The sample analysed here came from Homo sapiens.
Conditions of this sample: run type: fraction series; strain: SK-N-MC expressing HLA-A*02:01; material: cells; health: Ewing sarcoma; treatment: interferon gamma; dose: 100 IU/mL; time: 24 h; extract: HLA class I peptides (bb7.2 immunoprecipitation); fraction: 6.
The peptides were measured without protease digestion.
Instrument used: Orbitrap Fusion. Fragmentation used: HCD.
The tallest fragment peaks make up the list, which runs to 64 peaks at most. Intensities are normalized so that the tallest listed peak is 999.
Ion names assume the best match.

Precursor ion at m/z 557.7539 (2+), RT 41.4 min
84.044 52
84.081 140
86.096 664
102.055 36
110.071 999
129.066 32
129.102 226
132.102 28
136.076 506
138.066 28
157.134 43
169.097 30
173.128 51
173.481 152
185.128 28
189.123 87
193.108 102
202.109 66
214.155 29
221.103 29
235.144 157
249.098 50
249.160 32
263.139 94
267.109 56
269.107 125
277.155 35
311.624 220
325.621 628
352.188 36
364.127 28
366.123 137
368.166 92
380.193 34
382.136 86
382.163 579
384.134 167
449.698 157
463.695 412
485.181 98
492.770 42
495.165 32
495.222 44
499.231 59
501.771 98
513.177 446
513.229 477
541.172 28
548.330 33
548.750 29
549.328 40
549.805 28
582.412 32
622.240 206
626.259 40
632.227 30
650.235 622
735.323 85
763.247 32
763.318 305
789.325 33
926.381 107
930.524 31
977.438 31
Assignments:
84.044  immonium E-H2O
86.096  immonium L/I
102.055  immonium E
110.071  immonium H
136.076  immonium Y
189.123  y2
235.144  internal YV-CO
249.098  internal EH-H2O
249.160  internal LY-CO
263.139  internal YV
267.109  internal EH
269.107  b2
277.155  internal LY
325.621  b5++
352.188  y3
364.127  internal DEH-H2O
366.123  b3-H2O
380.193  internal EHL
382.136  internal DEH
382.163  b6++
384.134  b3
463.695  b7++
485.181  a4
495.165  b4-H2O
495.222  internal DEHL
513.177  b4
513.229  b8++
548.750  prec-H2O++
622.240  a5
632.227  b5-H2O
650.235  b5
735.323  a6
763.318  b6
926.381  b7
977.438  y8
ID: HMDEHLYVA (almost certain, 99%)
Mods: none
Chemical formula: C49H71N13O15S
Calculated monoisotopic mass: 1113.4913 Da
Precursor mass error: +1.7 ppm
Cleavages seen: 8 of 8
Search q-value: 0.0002
Order not fixed by the main ion series: none